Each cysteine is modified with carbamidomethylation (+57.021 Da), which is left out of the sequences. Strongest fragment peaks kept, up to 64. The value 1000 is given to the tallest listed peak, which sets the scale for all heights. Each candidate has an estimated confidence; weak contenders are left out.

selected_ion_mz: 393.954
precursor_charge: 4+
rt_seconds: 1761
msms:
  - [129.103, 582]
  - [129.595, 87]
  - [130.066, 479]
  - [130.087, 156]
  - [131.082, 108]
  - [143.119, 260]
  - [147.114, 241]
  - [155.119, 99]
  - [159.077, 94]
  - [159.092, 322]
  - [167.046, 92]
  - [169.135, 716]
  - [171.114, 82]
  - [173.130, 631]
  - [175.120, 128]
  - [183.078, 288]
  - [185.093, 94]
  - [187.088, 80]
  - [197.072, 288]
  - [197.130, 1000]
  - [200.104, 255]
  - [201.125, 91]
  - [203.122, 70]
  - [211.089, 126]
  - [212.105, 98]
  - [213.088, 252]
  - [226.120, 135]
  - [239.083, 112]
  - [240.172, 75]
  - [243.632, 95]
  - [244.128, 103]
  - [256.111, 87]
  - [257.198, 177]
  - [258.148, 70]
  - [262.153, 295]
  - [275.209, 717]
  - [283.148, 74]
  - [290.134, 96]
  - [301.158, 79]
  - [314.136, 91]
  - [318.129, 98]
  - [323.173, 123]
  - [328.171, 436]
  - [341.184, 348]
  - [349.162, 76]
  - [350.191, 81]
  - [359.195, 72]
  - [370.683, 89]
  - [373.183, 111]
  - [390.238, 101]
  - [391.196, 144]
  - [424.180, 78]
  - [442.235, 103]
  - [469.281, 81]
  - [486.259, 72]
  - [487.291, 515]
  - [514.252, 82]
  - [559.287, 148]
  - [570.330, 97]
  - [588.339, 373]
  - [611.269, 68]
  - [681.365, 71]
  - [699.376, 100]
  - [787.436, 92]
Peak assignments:
147.114 → y1 +K
275.209 → y2 +K
390.238 → y3 +D
487.291 → y4 +P
588.339 → y5 +T
787.436 → y7 +AQ
197.130 → b2 +PV
328.171 → b3 +M
514.252 → b4 +W
129.103 → y1-18
130.087 → y1-17
257.198 → y2-18
129.595 → y2-17(2+)
469.281 → y4-18
570.330 → y5-18
699.376 → y6-17
350.191 → y6-17(2+)
611.269 → b5-17
169.135 → a2
486.259 → a4
131.082 → internal-SA-28
159.077 → internal-SA
185.093 → internal-PD-28
200.104 → internal-AQ
213.088 → internal-PD
290.134 → internal-MW-28
314.136 → internal-TPD
318.129 → internal-MW
341.184 → internal-PDK
442.235 → internal-TPDK
159.092 → W immonium
Hits: {"PVMWNSAAQTPDKK": "99%"}
Mods: none | Chemical formula: C69H109N19O21S | Calculated monoisotopic mass: 1571.7766 Da | Intensity explained: 61% | Backbone bonds with an ion: 9 of 13 | Source protein: Raftlin-2 (RFTN2, Q52LD8) | Protein positions: 400-413 | Protein's organism: Homo sapiens | Neutral mass: 1571.787 Da

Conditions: Biological source: Homo sapiens. enzyme=trypsin. Fragmentation was carried out by HCD.